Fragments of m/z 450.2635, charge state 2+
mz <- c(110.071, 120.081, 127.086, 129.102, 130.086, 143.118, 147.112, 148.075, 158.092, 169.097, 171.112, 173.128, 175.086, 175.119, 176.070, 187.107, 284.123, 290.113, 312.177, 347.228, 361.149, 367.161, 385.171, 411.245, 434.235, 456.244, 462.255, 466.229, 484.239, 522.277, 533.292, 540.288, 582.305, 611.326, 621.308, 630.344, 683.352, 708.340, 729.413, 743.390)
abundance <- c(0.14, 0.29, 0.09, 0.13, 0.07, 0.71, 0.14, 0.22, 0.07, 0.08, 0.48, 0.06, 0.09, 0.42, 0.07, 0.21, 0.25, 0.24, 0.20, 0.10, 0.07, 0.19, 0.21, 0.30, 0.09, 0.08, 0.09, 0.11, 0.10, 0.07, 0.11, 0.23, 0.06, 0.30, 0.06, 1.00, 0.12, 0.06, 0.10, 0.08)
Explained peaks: 147.112 is y1, 347.228 is y3, 462.255 is y4, 533.292 is y5, 630.344 is y6, 729.413 is y7, 171.112 is b2, 129.102 is y1-18, 130.086 is y1-17, 143.118 is a2, 284.123 is internal PAD, 385.171 is internal PADT, 484.239 is internal PADTV
Candidate: GIVPADTVK
ID confidence: 99%
Modifications: none
Mass error: +0.1 ppm
Intensity explained: 47%
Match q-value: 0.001
Neutral mass: 898.512 Da

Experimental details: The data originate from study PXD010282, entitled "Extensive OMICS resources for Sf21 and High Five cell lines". The study covers Spodoptera frugiperda and Trichoplusia ni. Digestion enzyme: trypsin. Multiply charged fragments may be listed at their singly charged m/z, since the data were charge-deconvoluted.